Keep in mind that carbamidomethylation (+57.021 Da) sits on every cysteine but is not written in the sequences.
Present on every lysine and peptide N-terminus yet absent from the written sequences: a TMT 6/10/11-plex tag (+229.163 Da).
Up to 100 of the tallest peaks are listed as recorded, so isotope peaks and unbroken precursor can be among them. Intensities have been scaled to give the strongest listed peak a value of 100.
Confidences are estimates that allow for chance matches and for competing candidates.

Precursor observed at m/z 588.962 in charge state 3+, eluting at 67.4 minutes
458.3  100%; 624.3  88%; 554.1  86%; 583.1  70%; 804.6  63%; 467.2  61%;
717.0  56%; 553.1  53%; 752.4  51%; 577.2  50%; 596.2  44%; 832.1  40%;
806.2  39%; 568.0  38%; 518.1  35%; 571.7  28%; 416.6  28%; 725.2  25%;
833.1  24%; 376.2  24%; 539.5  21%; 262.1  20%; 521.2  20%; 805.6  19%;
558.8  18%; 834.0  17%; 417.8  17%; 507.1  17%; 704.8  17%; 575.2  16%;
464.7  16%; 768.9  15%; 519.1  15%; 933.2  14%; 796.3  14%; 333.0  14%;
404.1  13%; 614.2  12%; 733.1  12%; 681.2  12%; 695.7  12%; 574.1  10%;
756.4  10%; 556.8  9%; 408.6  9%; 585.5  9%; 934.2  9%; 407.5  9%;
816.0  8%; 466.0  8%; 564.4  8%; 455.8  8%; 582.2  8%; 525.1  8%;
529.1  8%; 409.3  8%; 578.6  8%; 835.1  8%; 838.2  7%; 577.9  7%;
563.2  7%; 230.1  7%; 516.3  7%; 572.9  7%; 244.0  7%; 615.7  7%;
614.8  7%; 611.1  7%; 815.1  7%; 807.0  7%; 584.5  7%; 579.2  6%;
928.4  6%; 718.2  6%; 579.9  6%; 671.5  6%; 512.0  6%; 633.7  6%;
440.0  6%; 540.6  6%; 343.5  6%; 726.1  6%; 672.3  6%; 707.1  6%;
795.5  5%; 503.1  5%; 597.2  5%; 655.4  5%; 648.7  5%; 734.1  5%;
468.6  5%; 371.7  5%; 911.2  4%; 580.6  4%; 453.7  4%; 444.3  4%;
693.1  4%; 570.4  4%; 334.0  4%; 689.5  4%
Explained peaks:
- 262.1: y2 +SR
- 333.0: y3 +A
- 404.1: y4 +A
- 518.1: y5 +N
- 832.1: y8 +DQA
- 416.6: y8(2+)
- 466.0: y9(2+) +V
- 725.2: y13(2+)
- 503.1: b2 +SW
- 733.1: b4 +TE
- 933.2: b6 +TV
- 624.3: b9(2+) +DQA
- 681.2: b10(2+) +N
- 752.4: b12(2+) +AA
- 717.0: y7 or b11(2+)
- 583.1: precursor-H2O(3+)
- 519.1: y5+i
- 734.1: b4+i
- 833.1: y8+i
- 934.2: b6+i
Rank 1: SWTETVDQANAASR
Certainty: 99%
Formula: C71[13C]4H118N21[15N]O27 | Explained intensity: 32% | Bonds covered: 9 of 13 | Neutral mass: 1763.864 Da | Residues the ladder does not order: T3-E4, D7-A9, S13-R14

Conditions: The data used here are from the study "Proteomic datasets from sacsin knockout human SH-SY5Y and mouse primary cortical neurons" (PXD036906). Source species: Mus musculus. The proteins were cleaved with trypsin. Fragmentation technique: CID. Fragment m/z values are accurate only to about 0.5.